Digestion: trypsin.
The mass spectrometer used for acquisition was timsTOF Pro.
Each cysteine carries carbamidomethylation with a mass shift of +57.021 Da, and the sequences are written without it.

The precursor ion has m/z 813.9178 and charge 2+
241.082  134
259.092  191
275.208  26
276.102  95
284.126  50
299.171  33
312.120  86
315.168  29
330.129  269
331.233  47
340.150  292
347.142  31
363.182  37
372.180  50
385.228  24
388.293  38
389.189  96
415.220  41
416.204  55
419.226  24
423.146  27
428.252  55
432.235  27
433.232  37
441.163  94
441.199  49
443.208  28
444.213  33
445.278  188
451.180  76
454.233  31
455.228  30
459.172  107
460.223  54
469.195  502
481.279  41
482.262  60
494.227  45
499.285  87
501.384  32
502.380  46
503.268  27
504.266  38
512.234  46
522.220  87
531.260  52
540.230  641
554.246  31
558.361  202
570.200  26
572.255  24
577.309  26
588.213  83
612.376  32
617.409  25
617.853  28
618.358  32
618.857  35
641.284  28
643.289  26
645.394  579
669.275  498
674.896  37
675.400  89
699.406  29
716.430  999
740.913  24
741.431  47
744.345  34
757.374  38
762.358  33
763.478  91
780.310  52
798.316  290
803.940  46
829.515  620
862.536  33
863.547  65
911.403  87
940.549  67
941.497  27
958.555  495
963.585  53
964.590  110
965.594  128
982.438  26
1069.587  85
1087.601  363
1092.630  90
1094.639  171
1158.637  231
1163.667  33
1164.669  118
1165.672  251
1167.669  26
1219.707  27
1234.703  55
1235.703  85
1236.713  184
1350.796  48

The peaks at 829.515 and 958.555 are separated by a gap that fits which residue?
The gap is 129.040, which matches glutamate (E), residue mass 129.043.

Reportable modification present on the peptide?
Yes, as follows: cyclisation to pyroglutamate on the N-terminus.

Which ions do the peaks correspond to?
  331.233 y3
  445.278 y4
  558.361 y5
  645.394 y6
  716.430 y7
  829.515 y8
  958.555 y9
  1087.601 y10
  1158.637 y11
  340.150 b3
  469.195 b4
  540.230 b5
  669.275 b6
  798.316 b7
  911.403 b8
  982.438 b9
  428.252 y4-NH3
  699.406 y7-NH3
  940.549 y9-H2O
  1069.587 y10-H2O
  451.180 b4-H2O
  522.220 b5-H2O
  780.310 b7-H2O
  441.199 a4
  512.234 a5
  241.082 internal EE-H2O
  259.092 internal EE
  299.171 internal NLA
  312.120 internal EEA-H2O
  315.168 internal SLN
  330.129 internal EEA
  372.180 internal EEI
  459.172 internal EEAE

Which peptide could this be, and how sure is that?
1. (pyro)-QVEEAEEIASLNLAK | 0.99

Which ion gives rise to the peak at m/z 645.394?
The peak at m/z 645.394 comes from y6, that is, the last 6 residues (SLNLAK), charge 1+.

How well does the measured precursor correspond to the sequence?
The expected m/z is 813.9147, making the error +3.8 ppm.